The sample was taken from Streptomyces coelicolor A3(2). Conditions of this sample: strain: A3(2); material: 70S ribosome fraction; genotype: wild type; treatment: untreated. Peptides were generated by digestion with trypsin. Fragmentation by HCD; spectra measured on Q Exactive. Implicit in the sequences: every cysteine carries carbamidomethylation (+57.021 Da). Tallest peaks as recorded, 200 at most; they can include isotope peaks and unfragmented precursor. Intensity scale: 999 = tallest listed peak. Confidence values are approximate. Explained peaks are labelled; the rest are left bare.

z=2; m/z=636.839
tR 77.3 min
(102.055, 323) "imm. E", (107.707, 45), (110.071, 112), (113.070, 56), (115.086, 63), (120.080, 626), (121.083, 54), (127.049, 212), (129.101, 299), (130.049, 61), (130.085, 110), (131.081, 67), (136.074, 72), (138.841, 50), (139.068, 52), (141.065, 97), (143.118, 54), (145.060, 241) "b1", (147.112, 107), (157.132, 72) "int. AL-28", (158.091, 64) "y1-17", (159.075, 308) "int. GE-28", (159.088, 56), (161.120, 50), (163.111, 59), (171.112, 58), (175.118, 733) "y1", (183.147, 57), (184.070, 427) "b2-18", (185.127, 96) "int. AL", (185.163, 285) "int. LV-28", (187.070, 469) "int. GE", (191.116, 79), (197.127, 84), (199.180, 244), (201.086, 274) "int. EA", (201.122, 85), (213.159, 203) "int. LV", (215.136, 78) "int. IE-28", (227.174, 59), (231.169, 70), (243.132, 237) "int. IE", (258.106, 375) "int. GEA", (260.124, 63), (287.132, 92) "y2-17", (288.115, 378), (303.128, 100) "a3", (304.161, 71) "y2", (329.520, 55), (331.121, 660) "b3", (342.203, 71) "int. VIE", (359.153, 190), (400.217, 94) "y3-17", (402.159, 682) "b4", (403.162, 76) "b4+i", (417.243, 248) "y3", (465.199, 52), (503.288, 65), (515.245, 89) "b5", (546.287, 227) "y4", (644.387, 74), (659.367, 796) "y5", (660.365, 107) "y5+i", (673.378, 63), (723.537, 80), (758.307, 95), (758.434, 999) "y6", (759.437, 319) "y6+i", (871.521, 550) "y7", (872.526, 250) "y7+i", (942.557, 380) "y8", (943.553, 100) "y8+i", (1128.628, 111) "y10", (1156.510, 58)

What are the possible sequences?
* [+43.0058]-TGEALVIELER: very likely

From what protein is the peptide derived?
Small ribosomal subunit protein uS4 (rpsD, Q9KXP5), residues 82 to 92.

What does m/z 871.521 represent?
Identity of m/z 871.521: y7 - the last 7 residues (LVIELER), charge 1+.